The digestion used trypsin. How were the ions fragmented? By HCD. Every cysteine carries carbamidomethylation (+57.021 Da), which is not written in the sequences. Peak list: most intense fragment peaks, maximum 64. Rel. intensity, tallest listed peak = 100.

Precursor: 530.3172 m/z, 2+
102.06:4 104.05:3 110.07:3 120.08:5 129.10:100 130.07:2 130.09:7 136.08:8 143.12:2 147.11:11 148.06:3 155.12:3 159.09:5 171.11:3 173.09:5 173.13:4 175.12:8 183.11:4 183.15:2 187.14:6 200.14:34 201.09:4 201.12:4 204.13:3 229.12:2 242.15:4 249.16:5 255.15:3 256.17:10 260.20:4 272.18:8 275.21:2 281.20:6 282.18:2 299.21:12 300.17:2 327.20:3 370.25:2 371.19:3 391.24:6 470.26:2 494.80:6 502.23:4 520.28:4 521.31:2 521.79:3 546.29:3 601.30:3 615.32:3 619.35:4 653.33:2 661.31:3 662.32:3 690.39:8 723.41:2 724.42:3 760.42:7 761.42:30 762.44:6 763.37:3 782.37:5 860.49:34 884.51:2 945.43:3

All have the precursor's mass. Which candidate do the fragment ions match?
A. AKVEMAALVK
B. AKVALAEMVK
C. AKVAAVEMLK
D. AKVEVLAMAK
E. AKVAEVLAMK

Option C: AKVAAVEMLK.

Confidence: 99%
Ion assignments: 129.10: y1-18 | 860.49: y8 | 200.14: b2 | 761.42: y7 | 299.21: b3 | 147.11: y1 | 690.39: y6 | 130.09: y1-17 | 391.24: y3 | 281.20: b3-18 | 494.80: y9^2 | 260.20: y2 | 183.11: b2-17 | 102.06: imm E | 619.35: y5 | 520.28: y4 | 242.15: int(VAA) | 371.19: int(AAVE) | 104.05: imm M | 521.31: p-18^2 | 282.18: b3-17 | 370.25: b4